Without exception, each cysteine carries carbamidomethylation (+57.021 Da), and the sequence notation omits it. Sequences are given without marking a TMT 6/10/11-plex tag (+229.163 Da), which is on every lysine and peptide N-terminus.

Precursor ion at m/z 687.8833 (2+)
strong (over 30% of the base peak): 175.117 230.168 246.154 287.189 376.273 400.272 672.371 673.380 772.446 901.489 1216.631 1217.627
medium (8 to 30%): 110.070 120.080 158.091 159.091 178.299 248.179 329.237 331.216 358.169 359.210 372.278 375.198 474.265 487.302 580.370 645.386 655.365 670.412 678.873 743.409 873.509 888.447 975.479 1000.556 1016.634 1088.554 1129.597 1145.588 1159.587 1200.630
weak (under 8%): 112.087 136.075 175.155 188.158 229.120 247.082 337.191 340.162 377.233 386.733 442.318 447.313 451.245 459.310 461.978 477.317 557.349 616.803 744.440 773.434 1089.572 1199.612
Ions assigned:
m/z 112.087: imm R-NH3
m/z 158.091: y1-NH3
m/z 159.091: imm W
m/z 175.117: y1
m/z 230.168: intact tag
m/z 246.154: y2
m/z 287.189: b1
m/z 358.169: y3-NH3
m/z 372.278: a2
m/z 375.198: y3
m/z 400.272: b2
m/z 459.310: a3
m/z 474.265: y4
m/z 487.302: b3
m/z 645.386: a4
m/z 655.365: b4-H2O
m/z 673.380: b4
m/z 678.873: p-H2O^2
m/z 772.446: b5
m/z 888.447: y7
m/z 901.489: b6
m/z 975.479: y8
m/z 1000.556: b7
m/z 1088.554: y9
m/z 1129.597: b8
m/z 1200.630: b9
Proposed sequence: GISWVEVEAR
Probability: 0.99
Other candidates: none
Mods: only the fixed ones
Chemical formula: C59[13C]4H100N15[15N]O18
Precursor error: +1.0 ppm
Share of listed intensity explained: 61%
Bond coverage: 9 of 9
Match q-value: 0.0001
Species: Mus musculus
Residues the ladder does not order: none

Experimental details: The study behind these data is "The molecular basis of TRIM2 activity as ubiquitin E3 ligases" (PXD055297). Species listed for the study: Homo sapiens and Mus musculus. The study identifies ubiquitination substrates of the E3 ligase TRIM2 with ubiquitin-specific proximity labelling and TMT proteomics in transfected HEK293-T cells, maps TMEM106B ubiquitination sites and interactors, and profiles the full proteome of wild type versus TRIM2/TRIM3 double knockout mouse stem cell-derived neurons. Sample details: method: TMT isobaric labelling, high pH reversed-phase fractionation, nanoLC-MS/MS DDA; fraction: fraction 11. Protease for the digest: trypsin. The method of fragmentation was HCD.